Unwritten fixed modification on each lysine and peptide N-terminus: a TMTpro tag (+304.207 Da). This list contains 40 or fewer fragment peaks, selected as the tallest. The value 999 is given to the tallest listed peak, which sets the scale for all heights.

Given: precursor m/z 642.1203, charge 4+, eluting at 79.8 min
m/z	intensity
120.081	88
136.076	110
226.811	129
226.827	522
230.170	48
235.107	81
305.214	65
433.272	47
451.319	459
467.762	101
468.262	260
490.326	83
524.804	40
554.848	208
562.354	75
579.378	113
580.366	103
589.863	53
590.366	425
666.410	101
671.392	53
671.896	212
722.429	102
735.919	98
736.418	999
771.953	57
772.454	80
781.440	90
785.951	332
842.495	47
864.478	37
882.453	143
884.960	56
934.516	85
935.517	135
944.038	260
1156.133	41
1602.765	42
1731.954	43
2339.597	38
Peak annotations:
451.32: y1
579.38: y2
666.41: y3
781.44: y4
490.33: b3++
554.85: b4++
590.37: b5++
671.90: b6++
736.42: b7++
785.95: b8++
842.50: b9++
562.35: y2-NH3
864.48: y5-H2O
235.11: int AY
136.08: imm. Y
305.21: whole tag
Ranking: {"EIKEAYEVLTDSQK": "very high, 99%"}
Modified residues: only the fixed ones | Formula: C96[13C]21H192N20[15N]6O36 | Monoisotopic mass: 2564.4519 Da | Precursor error: +0.1 ppm | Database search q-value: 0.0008 | Neutral mass: 2564.452 Da

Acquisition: The digest was prepared with trypsin. Instrument: Orbitrap Fusion Lumos.